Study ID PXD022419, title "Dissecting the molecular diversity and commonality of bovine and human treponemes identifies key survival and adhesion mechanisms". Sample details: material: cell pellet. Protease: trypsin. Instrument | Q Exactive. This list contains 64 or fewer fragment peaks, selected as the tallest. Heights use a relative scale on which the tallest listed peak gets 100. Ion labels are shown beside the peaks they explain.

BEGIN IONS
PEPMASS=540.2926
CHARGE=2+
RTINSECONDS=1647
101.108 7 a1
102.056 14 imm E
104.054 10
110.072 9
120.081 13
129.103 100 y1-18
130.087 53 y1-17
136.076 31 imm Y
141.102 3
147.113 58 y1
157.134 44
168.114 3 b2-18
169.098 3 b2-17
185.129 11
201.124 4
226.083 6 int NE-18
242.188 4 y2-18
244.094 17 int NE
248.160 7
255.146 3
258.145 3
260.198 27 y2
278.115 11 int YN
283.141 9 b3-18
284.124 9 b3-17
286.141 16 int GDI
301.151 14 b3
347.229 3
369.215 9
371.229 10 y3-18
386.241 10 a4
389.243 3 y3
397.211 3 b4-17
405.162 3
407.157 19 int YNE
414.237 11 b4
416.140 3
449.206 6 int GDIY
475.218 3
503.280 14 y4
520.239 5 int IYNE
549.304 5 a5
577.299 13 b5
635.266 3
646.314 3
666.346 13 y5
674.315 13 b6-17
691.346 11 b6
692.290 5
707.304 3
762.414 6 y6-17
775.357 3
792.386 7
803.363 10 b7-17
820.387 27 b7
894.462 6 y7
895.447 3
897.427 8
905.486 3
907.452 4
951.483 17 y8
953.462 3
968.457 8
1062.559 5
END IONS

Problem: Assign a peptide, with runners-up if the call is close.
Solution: KGDIYNEIK
Assignment confidence: confident, 99%
Alternatives: n/a